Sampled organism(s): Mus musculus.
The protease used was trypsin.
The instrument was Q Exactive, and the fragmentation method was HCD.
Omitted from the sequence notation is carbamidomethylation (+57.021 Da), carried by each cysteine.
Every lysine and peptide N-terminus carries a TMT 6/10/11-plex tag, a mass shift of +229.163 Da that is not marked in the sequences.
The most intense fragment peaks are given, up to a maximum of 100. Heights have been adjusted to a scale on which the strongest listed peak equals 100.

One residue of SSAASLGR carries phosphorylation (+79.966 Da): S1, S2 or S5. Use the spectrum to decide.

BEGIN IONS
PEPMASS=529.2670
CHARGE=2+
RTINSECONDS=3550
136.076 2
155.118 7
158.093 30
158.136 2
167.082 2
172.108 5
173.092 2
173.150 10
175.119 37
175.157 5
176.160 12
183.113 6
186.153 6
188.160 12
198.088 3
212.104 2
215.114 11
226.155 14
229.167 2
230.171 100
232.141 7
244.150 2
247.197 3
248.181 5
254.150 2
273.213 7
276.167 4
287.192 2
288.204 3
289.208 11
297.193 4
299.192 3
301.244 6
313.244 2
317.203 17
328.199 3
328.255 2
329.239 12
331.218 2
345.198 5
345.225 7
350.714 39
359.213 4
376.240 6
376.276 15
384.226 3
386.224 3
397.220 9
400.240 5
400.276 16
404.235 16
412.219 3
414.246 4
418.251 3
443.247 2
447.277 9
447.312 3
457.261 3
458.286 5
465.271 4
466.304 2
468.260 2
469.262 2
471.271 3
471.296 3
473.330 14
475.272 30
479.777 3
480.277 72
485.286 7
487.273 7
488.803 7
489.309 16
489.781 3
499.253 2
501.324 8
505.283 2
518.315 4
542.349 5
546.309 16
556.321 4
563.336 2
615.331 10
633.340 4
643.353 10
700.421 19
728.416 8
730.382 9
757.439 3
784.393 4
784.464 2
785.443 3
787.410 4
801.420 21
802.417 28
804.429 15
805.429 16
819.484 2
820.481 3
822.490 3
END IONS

The signal assigned to b2 at 404.235, b3 at 475.272 and b4 at 546.309 is compatible with S5 and not with S2. Ion(s) b1 at 317.203, b2 at 404.235 and b3 at 475.272: match for S5, no match for S1. The modified site is S5, giving SSAAS[Phospho]LGR.

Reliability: near certain, 99%
Annotated peaks:
  158.093 y1-NH3
  175.119 y1
  215.114 y2-NH3
  230.171 whole tag
  232.141 y2
  289.208 a1
  317.203 b1
  328.199 y3-NH3
  345.225 y3
  376.240 a2
  386.224 b2-H2O
  404.235 b2
  414.246 y4-H3PO4
  447.277 a3
  457.261 b3-H2O
  475.272 b3
  480.277 prec-H3PO4^2
  485.286 y5-H3PO4
  518.315 a4
  546.309 b4
  556.321 y6-H3PO4
  615.331 b5-H3PO4
  643.353 y7-H3PO4
  728.416 b6-H3PO4
  785.443 b7-H3PO4